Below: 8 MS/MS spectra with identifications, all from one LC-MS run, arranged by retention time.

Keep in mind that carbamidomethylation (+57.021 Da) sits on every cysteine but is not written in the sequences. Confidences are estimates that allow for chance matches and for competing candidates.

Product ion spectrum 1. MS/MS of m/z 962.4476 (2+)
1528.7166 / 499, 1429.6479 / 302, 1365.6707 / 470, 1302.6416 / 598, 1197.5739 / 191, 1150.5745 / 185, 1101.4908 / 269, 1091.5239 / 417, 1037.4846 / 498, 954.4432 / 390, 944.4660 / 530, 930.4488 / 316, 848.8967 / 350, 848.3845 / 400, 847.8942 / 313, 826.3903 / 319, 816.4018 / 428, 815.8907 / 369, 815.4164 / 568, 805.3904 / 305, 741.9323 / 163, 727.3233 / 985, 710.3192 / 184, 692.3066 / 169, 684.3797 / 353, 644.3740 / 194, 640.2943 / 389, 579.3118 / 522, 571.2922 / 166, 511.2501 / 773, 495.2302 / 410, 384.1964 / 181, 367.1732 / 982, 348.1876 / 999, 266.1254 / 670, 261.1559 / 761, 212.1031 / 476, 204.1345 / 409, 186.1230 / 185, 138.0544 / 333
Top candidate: TQHQNTIM(ox)QVSEYSGGK
How sure: very high
PTMs: oxidation on M8 | Error: +0.7 ppm | Taxon: Dreissena polymorpha
Assignments:
1528.7166 / 499 <?>, 1429.6479 / 302 <y13>, 1365.6707 / 470 <y13-CH4SO>, 1302.6416 / 598 <?>, 1197.5739 / 191 <b10>, 1150.5745 / 185 <y11-CH4SO>, 1101.4908 / 269 <y10>, 1091.5239 / 417 <?>, 1037.4846 / 498 <y10-CH4SO>, 954.4432 / 390 <y9>, 944.4660 / 530 <?>, 930.4488 / 316 <parent-CH4SO++>, 848.8967 / 350 <?>, 848.3845 / 400 <?>, 847.8942 / 313 <y15++>, 826.3903 / 319 <y8>, 816.4018 / 428 <?>, 815.8907 / 369 <y15-CH4SO++>, 815.4164 / 568 <?>, 805.3904 / 305 <b7-H2O>, 741.9323 / 163 <?>, 727.3233 / 985 <y7>, 710.3192 / 184 <b6>, 692.3066 / 169 <b6-H2O>, 684.3797 / 353 <?>, 644.3740 / 194 <?>, 640.2943 / 389 <y6>, 579.3118 / 522 <?>, 571.2922 / 166 <?>, 511.2501 / 773 <y5>, 495.2302 / 410 <b4>, 384.1964 / 181 <?>, 367.1732 / 982 <b3>, 348.1876 / 999 <y4>, 266.1254 / 670 <int. QH>, 261.1559 / 761 <y3>, 212.1031 / 476 <b2-H2O>, 204.1345 / 409 <y2>, 186.1230 / 185 <y2-H2O>, 138.0544 / 333 <?>

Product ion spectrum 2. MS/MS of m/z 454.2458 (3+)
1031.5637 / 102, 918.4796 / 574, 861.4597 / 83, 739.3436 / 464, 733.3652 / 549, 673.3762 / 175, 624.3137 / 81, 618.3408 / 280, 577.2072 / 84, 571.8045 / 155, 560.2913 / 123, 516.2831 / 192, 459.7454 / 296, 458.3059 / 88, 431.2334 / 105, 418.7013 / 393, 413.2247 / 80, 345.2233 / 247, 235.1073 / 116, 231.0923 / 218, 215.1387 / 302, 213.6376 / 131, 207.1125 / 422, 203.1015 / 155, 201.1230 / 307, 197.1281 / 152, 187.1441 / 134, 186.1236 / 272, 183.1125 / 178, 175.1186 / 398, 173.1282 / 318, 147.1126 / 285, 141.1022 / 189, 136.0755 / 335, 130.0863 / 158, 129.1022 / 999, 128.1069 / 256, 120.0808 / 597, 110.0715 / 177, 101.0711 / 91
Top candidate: VTEIGKDCIGLR
How sure: very high
PTMs: only the fixed ones | Error: -1.8 ppm
Assignments:
1031.5637 / 102 <y9>, 918.4796 / 574 <y8>, 861.4597 / 83 <y7>, 739.3436 / 464 <?>, 733.3652 / 549 <y6>, 673.3762 / 175 <?>, 624.3137 / 81 <?>, 618.3408 / 280 <y5>, 577.2072 / 84 <?>, 571.8045 / 155 <y10-H2O++>, 560.2913 / 123 <?>, 516.2831 / 192 <y9++>, 459.7454 / 296 <y8++>, 458.3059 / 88 <y4>, 431.2334 / 105 <y7++>, 418.7013 / 393 <?>, 413.2247 / 80 <?>, 345.2233 / 247 <y3>, 235.1073 / 116 <?>, 231.0923 / 218 <?>, 215.1387 / 302 <?>, 213.6376 / 131 <?>, 207.1125 / 422 <?>, 203.1015 / 155 <?>, 201.1230 / 307 <b2>, 197.1281 / 152 <?>, 187.1441 / 134 <?>, 186.1236 / 272 <?>, 183.1125 / 178 <b2-H2O>, 175.1186 / 398 <y1>, 173.1282 / 318 <a2>, 147.1126 / 285 <?>, 141.1022 / 189 <?>, 136.0755 / 335 <?>, 130.0863 / 158 <?>, 129.1022 / 999 <?>, 128.1069 / 256 <?>, 120.0808 / 597 <?>, 110.0715 / 177 <?>, 101.0711 / 91 <?>

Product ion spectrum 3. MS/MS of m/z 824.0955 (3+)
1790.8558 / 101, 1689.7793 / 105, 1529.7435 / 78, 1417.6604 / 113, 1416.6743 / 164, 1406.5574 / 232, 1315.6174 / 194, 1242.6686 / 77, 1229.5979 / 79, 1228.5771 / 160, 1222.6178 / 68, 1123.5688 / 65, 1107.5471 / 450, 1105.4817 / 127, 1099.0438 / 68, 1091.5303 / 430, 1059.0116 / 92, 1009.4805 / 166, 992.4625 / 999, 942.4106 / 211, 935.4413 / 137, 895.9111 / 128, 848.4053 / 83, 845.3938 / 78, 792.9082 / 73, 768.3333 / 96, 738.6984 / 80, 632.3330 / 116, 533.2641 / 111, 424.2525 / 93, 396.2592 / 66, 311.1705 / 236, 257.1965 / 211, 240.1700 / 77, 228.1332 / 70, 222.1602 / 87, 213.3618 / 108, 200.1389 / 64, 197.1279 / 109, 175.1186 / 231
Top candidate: KKPVNLTCLTSHVGSSEVGSVDR
How sure: very high
PTMs: only the fixed ones | Error: +0.0 ppm | Taxon: Dreissena polymorpha
Assignments:
1790.8558 / 101 <?>, 1689.7793 / 105 <y16>, 1529.7435 / 78 <y15>, 1417.6604 / 113 <?>, 1416.6743 / 164 <y14>, 1406.5574 / 232 <?>, 1315.6174 / 194 <y13>, 1242.6686 / 77 <b11>, 1229.5979 / 79 <?>, 1228.5771 / 160 <y12>, 1222.6178 / 68 <?>, 1123.5688 / 65 <?>, 1107.5471 / 450 <y21++>, 1105.4817 / 127 <?>, 1099.0438 / 68 <?>, 1091.5303 / 430 <y11>, 1059.0116 / 92 <y20++>, 1009.4805 / 166 <y19++>, 992.4625 / 999 <y10>, 942.4106 / 211 <?>, 935.4413 / 137 <y9>, 895.9111 / 128 <y17++>, 848.4053 / 83 <y8>, 845.3938 / 78 <y16++>, 792.9082 / 73 <?>, 768.3333 / 96 <?>, 738.6984 / 80 <y21+++>, 632.3330 / 116 <y6>, 533.2641 / 111 <y5>, 424.2525 / 93 <int. PVNL>, 396.2592 / 66 <?>, 311.1705 / 236 <int. PVN>, 257.1965 / 211 <b2>, 240.1700 / 77 <b2-NH3>, 228.1332 / 70 <int. NL>, 222.1602 / 87 <?>, 213.3618 / 108 <?>, 200.1389 / 64 <int. NL-CO>, 197.1279 / 109 <int. PV>, 175.1186 / 231 <y1>

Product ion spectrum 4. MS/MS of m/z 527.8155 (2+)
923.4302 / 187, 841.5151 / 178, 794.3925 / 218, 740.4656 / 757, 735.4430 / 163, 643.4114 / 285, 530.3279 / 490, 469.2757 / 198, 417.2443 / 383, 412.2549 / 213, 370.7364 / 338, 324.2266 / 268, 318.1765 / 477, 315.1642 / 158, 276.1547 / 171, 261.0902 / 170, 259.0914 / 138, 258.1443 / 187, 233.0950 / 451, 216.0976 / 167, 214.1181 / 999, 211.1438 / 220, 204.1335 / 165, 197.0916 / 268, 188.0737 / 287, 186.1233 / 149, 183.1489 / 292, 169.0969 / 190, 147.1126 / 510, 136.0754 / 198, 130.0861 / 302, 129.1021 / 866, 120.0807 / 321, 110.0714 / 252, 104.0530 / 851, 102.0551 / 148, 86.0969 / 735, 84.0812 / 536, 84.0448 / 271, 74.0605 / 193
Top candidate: VNTPILVNGK
How sure: very high
PTMs: none | Error: -1.7 ppm | Taxon: Dreissena polymorpha
Assignments:
923.4302 / 187 <?>, 841.5151 / 178 <y8>, 794.3925 / 218 <?>, 740.4656 / 757 <y7>, 735.4430 / 163 <?>, 643.4114 / 285 <y6>, 530.3279 / 490 <y5>, 469.2757 / 198 <y9-H2O++>, 417.2443 / 383 <y4>, 412.2549 / 213 <y8-H2O++>, 370.7364 / 338 <y7++>, 324.2266 / 268 <int. PIL>, 318.1765 / 477 <y3>, 315.1642 / 158 <b3>, 276.1547 / 171 <?>, 261.0902 / 170 <?>, 259.0914 / 138 <?>, 258.1443 / 187 <?>, 233.0950 / 451 <?>, 216.0976 / 167 <int. NT>, 214.1181 / 999 <b2>, 211.1438 / 220 <int. PI>, 204.1335 / 165 <y2>, 197.0916 / 268 <b2-NH3>, 188.0737 / 287 <?>, 186.1233 / 149 <a2>, 183.1489 / 292 <int. PI-CO>, 169.0969 / 190 <?>, 147.1126 / 510 <y1>, 136.0754 / 198 <?>, 130.0861 / 302 <y1-NH3>, 129.1021 / 866 <y1-H2O>, 120.0807 / 321 <?>, 110.0714 / 252 <?>, 104.0530 / 851 <?>, 102.0551 / 148 <?>, 86.0969 / 735 <immonium L/I>, 84.0812 / 536 <immonium K-NH3>, 84.0448 / 271 <?>, 74.0605 / 193 <immonium T>

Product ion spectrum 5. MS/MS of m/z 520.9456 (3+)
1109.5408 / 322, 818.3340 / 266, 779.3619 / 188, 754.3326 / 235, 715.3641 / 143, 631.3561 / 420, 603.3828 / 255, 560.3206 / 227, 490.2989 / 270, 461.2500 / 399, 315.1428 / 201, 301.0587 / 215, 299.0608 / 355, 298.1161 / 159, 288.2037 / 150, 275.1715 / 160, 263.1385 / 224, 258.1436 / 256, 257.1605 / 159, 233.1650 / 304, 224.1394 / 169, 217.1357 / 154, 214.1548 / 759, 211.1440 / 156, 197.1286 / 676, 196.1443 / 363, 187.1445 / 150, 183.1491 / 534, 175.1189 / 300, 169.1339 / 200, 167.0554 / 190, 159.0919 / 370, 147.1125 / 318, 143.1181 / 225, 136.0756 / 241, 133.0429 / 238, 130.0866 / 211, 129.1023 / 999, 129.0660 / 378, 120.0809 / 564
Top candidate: QIPLSCCVLTNKK
How sure: high
PTMs: only the fixed ones | Error: -0.9 ppm | Taxon: Dreissena polymorpha
Assignments:
1109.5408 / 322 <y9>, 818.3340 / 266 <?>, 779.3619 / 188 <?>, 754.3326 / 235 <?>, 715.3641 / 143 <?>, 631.3561 / 420 <?>, 603.3828 / 255 <y5>, 560.3206 / 227 <?>, 490.2989 / 270 <y4>, 461.2500 / 399 <?>, 315.1428 / 201 <?>, 301.0587 / 215 <?>, 299.0608 / 355 <?>, 298.1161 / 159 <?>, 288.2037 / 150 <?>, 275.1715 / 160 <?>, 263.1385 / 224 <?>, 258.1436 / 256 <?>, 257.1605 / 159 <?>, 233.1650 / 304 <?>, 224.1394 / 169 <b2-H2O>, 217.1357 / 154 <?>, 214.1548 / 759 <a2>, 211.1440 / 156 <?>, 197.1286 / 676 <?>, 196.1443 / 363 <?>, 187.1445 / 150 <?>, 183.1491 / 534 <?>, 175.1189 / 300 <?>, 169.1339 / 200 <?>, 167.0554 / 190 <?>, 159.0919 / 370 <?>, 147.1125 / 318 <y1>, 143.1181 / 225 <?>, 136.0756 / 241 <?>, 133.0429 / 238 <immonium C(cam)>, 130.0866 / 211 <y1-NH3>, 129.1023 / 999 <y1-H2O>, 129.0660 / 378 <?>, 120.0809 / 564 <?>
Likely also present: CKPTDSELAVWQK, charge 3, m/z 521.26; its peaks: 275.1715 y2, 461.2500 y3, 560.3206 y4, 631.3561 y5, 818.3340 b7

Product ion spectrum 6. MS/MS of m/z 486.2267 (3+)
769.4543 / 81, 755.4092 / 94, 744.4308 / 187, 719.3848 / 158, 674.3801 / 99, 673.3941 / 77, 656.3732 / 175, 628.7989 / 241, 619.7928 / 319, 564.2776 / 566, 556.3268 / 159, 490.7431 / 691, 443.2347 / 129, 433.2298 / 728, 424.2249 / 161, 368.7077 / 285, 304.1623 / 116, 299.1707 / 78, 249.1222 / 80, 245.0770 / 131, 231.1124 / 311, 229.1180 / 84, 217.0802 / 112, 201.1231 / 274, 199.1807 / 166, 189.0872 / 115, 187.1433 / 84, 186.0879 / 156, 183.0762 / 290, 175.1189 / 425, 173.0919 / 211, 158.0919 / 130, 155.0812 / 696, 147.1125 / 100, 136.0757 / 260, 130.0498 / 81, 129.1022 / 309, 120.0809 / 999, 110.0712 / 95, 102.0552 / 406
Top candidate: EAEFDEYLRER
How sure: very high
PTMs: none | Error: -3.3 ppm | Taxon: Dreissena polymorpha
Assignments:
769.4543 / 81 <?>, 755.4092 / 94 <?>, 744.4308 / 187 <?>, 719.3848 / 158 <y5-NH3>, 674.3801 / 99 <?>, 673.3941 / 77 <?>, 656.3732 / 175 <?>, 628.7989 / 241 <y9++>, 619.7928 / 319 <y9-H2O++>, 564.2776 / 566 <y8++>, 556.3268 / 159 <?>, 490.7431 / 691 <y7++>, 443.2347 / 129 <y3-NH3>, 433.2298 / 728 <y6++>, 424.2249 / 161 <y6-H2O++>, 368.7077 / 285 <y5++>, 304.1623 / 116 <y2>, 299.1707 / 78 <?>, 249.1222 / 80 <?>, 245.0770 / 131 <int. DE>, 231.1124 / 311 <?>, 229.1180 / 84 <?>, 217.0802 / 112 <int. DE-CO>, 201.1231 / 274 <?>, 199.1807 / 166 <?>, 189.0872 / 115 <?>, 187.1433 / 84 <?>, 186.0879 / 156 <?>, 183.0762 / 290 <b2-H2O>, 175.1189 / 425 <y1>, 173.0919 / 211 <a2>, 158.0919 / 130 <y1-NH3>, 155.0812 / 696 <?>, 147.1125 / 100 <?>, 136.0757 / 260 <immonium Y>, 130.0498 / 81 <?>, 129.1022 / 309 <?>, 120.0809 / 999 <immonium F>, 110.0712 / 95 <?>, 102.0552 / 406 <a1>

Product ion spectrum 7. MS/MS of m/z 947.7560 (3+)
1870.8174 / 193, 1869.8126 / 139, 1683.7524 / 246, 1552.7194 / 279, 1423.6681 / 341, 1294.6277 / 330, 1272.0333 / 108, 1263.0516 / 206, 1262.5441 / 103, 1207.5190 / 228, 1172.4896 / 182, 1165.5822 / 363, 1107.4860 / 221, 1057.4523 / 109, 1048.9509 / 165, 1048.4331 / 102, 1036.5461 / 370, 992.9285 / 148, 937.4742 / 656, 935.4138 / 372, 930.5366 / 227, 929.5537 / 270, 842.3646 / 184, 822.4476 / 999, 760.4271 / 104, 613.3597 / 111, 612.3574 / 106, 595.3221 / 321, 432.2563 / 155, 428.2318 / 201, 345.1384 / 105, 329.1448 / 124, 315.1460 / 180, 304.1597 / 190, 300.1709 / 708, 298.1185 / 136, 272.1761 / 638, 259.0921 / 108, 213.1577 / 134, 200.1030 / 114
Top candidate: LWQAETQDGEMEEEEVDGGIYKER
How sure: very high
PTMs: none | Error: +0.5 ppm | Taxon: Dreissena polymorpha
Assignments:
1870.8174 / 193 <y16 isotope>, 1869.8126 / 139 <y16>, 1683.7524 / 246 <y14>, 1552.7194 / 279 <y13>, 1423.6681 / 341 <y12>, 1294.6277 / 330 <y11>, 1272.0333 / 108 <?>, 1263.0516 / 206 <y22-NH3++>, 1262.5441 / 103 <y22-H2O++>, 1207.5190 / 228 <y21++>, 1172.4896 / 182 <?>, 1165.5822 / 363 <y10>, 1107.4860 / 221 <y19++>, 1057.4523 / 109 <?>, 1048.9509 / 165 <?>, 1048.4331 / 102 <y18-NH3++>, 1036.5461 / 370 <y9>, 992.9285 / 148 <y17++>, 937.4742 / 656 <y8>, 935.4138 / 372 <y16++>, 930.5366 / 227 <?>, 929.5537 / 270 <?>, 842.3646 / 184 <?>, 822.4476 / 999 <y7>, 760.4271 / 104 <?>, 613.3597 / 111 <?>, 612.3574 / 106 <?>, 595.3221 / 321 <y4>, 432.2563 / 155 <y3>, 428.2318 / 201 <b3>, 345.1384 / 105 <int. TQD>, 329.1448 / 124 <int. QAE>, 315.1460 / 180 <int. WQ>, 304.1597 / 190 <y2>, 300.1709 / 708 <b2>, 298.1185 / 136 <?>, 272.1761 / 638 <a2>, 259.0921 / 108 <int. EE>, 213.1577 / 134 <?>, 200.1030 / 114 <int. QA>

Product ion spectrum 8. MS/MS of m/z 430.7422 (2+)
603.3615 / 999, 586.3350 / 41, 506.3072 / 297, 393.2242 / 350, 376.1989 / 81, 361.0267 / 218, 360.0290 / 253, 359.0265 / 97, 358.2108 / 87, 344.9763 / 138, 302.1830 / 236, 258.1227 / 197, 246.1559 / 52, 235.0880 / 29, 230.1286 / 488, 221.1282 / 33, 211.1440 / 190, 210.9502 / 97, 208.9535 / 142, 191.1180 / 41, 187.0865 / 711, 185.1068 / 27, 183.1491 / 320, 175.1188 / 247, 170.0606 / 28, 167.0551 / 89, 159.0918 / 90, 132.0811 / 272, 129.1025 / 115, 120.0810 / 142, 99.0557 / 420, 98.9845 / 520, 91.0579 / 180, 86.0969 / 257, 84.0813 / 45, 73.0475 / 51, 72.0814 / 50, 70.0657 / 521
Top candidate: AWPLFAR
How sure: very high
PTMs: none | Error: -0.7 ppm | Taxon: Dreissena polymorpha
Assignments:
603.3615 / 999 <y5>, 586.3350 / 41 <y5-NH3>, 506.3072 / 297 <y4>, 393.2242 / 350 <y3>, 376.1989 / 81 <y3-NH3>, 361.0267 / 218 <?>, 360.0290 / 253 <?>, 359.0265 / 97 <?>, 358.2108 / 87 <int. PLF>, 344.9763 / 138 <?>, 302.1830 / 236 <y5++>, 258.1227 / 197 <b2>, 246.1559 / 52 <y2>, 235.0880 / 29 <?>, 230.1286 / 488 <a2>, 221.1282 / 33 <?>, 211.1440 / 190 <int. PL>, 210.9502 / 97 <?>, 208.9535 / 142 <?>, 191.1180 / 41 <?>, 187.0865 / 711 <?>, 185.1068 / 27 <?>, 183.1491 / 320 <int. PL-CO>, 175.1188 / 247 <y1>, 170.0606 / 28 <?>, 167.0551 / 89 <?>, 159.0918 / 90 <immonium W>, 132.0811 / 272 <?>, 129.1025 / 115 <?>, 120.0810 / 142 <immonium F>, 99.0557 / 420 <?>, 98.9845 / 520 <?>, 91.0579 / 180 <?>, 86.0969 / 257 <immonium L/I>, 84.0813 / 45 <?>, 73.0475 / 51 <?>, 72.0814 / 50 <?>, 70.0657 / 521 <immonium P>

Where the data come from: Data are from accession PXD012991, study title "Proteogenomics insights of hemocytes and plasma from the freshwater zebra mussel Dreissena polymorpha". The sample was sourced from Dreissena polymorpha. Digestion enzyme: trypsin. The mass spectrometer used for acquisition was Q Exactive.